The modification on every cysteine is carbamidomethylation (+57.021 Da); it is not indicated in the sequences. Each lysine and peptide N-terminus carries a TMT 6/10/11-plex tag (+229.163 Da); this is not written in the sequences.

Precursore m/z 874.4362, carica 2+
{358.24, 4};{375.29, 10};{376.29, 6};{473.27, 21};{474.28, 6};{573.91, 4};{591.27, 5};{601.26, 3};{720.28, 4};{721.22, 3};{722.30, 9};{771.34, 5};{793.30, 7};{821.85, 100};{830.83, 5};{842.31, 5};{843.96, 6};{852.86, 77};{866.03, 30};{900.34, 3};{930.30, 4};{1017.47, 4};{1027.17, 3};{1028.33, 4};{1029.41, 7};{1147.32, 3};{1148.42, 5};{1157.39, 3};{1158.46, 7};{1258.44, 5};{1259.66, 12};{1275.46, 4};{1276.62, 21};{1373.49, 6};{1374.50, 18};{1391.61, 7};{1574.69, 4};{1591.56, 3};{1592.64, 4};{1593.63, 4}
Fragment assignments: {"y3+ +TVR": 375.29, "y5+ +TD": 591.27, "y6+ +E": 720.28, "y10+": 1147.32, "y11+ +Q": 1275.46, "b2+ +QD": 473.27, "b3+ +Q": 601.26, "b5+ +GL": 771.34, "b7+ +QE": 1028.33, "b8+ +E": 1157.39, "b2+ iso1": 474.28}
Rank 1: QDQGLQEETDTVR
Confidence in the match: very high
Lower-ranked matches: none
Modified residues: only the fixed ones | Monoisotopic mass: 1746.8587 Da | Precursor error: -0.5 ppm | Explained intensity: 16% | Backbone bonds with an ion: 6 of 12 | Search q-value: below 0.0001 | Protein match: Testis-specific Y-encoded-like protein 4 (Tspyl4, Q8VD63) | Protein positions: 29-41 | Protein's organism: Mus musculus | Observed mass: 1746.858 Da

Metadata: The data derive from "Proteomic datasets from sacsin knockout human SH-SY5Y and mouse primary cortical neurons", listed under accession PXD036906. The sample originates from Mus musculus. The enzyme used for digestion was trypsin. Tandem mass spectra were obtained by CID. The fragment scans are low resolution (about ±0.5 m/z).